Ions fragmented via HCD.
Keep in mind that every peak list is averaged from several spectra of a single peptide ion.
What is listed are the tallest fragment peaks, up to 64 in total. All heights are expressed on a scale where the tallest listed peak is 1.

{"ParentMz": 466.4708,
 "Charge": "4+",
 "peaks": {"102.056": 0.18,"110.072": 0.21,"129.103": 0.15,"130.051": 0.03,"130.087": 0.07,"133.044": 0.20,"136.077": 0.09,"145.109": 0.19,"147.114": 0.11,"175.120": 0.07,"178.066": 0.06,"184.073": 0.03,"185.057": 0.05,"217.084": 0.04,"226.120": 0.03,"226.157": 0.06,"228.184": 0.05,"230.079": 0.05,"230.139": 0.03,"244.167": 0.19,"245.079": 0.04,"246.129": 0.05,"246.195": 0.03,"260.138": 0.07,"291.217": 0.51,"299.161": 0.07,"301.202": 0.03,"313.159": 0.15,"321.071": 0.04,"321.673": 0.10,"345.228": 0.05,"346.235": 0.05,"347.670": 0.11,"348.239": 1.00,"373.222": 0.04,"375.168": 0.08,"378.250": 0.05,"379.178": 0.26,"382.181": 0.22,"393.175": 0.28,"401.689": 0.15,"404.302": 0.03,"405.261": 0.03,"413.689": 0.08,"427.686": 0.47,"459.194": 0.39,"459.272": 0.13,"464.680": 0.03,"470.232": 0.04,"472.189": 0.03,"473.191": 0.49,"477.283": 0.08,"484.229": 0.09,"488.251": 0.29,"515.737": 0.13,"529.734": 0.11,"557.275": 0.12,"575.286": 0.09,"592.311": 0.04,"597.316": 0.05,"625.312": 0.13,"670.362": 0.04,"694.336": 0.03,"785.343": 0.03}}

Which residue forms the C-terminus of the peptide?
Lysine, symbol K.

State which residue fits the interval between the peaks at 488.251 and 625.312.
The residue mass of histidine (H) is 137.059, which matches the gap of 137.061.

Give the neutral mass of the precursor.
1861.854 Da, which is the difference m/z − 1.00728 multiplied by 4.

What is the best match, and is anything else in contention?
[+144.1021]-DLDHC[+57.0215]C[+57.0215]LVNDEGK[+144.1021]
Posterior probability: 99%

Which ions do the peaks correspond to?
Imm-E 102.056 | Imm-H 110.072 | Imm-C(cam) 133.044 | cleaved tag 145.109 | int(DE-CO) 217.084 | int(ND) 230.079 | y3-H2O^2 230.139 | int(DE) 245.079 | b1 260.138 | y1 291.217 | b4^2 313.159 | int(C[+57.0215]C[+57.0215]) 321.071 | a2 345.228 | y2 348.239 | b2 373.222 | b5^2 393.175 | y12^4 401.689 | y3-H2O 459.272 | b6^2 473.191 | y3 477.283 | b3 488.251 | b7^2 529.734 | y4-NH3 575.286 | y4 592.311 | a4 597.316 | b4 625.312 | b5 785.343